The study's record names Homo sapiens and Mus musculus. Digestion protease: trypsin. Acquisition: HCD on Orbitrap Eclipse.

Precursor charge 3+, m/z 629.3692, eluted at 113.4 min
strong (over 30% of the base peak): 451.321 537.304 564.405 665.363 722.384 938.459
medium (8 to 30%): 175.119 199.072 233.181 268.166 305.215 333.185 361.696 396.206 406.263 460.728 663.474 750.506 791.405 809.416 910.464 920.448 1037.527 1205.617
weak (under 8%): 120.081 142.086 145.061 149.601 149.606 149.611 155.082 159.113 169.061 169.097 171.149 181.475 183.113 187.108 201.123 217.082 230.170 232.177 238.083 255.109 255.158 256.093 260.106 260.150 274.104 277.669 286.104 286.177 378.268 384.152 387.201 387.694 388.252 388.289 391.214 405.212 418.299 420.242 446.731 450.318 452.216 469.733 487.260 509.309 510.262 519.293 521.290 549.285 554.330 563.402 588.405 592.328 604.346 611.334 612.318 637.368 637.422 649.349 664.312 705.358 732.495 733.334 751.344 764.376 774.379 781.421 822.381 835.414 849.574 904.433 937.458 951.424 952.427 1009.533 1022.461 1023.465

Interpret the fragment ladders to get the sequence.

The neutral mass calculated from the precursor m/z 629.3692 and charge 3+ is 1885.086 Da.

y series (read from the C-terminus; start 19.018, water plus a proton):
y1 451.321: +432.303 = K(+304.21)
y2 564.405: +113.084 = L/I
y3 663.474: +99.069 = V
y4 750.506: +87.032 = S
y5 849.574: +99.068 = V
Difference between MH+ and the last y ion: 1036.52 = a gap that this step does not resolve

b series, read from the N-terminus, beginning at a proton (1.007):
b1 406.263: +405.256 = T with the terminal +304.21
b2 537.304: +131.041 = M
b3 665.363: +128.059 = Q
b4 722.384: +57.021 = G
b5 809.416: +87.032 = S
b6 938.459: +129.043 = E
b7 1037.527: +99.068 = V

[TMTpro]-TMQGSEVVSVLK[TMTpro] matches; calculated mass 1885.084 Da. Telling L from I takes more than these masses.

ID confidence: confident
Fragment matches: {"451.321": "y1", "564.405": "y2", "663.474": "y3", "750.506": "y4", "849.574": "y5", "406.263": "b1", "537.304": "b2", "665.363": "b3", "722.384": "b4", "809.416": "b5", "938.459": "b6", "1037.527": "b7", "732.495": "y4-H2O", "519.293": "b2-H2O", "705.358": "b4-NH3", "791.405": "b5-H2O", "920.448": "b6-H2O", "1205.617": "b9-H2O", "378.268": "a1", "509.309": "a2", "637.368": "a3", "781.421": "a5", "910.464": "a6", "1009.533": "a7", "145.061": "internal-GS", "159.113": "internal-VS-CO", "169.097": "internal-VS-H2O", "187.108": "internal-VS", "199.072": "internal-SE-H2O", "217.082": "internal-SE", "256.093": "internal-GSE-H2O", "260.106": "internal-MQ", "268.166": "internal-VVS-H2O", "274.104": "internal-GSE", "286.177": "internal-VVS", "305.215": "cleaved tag"}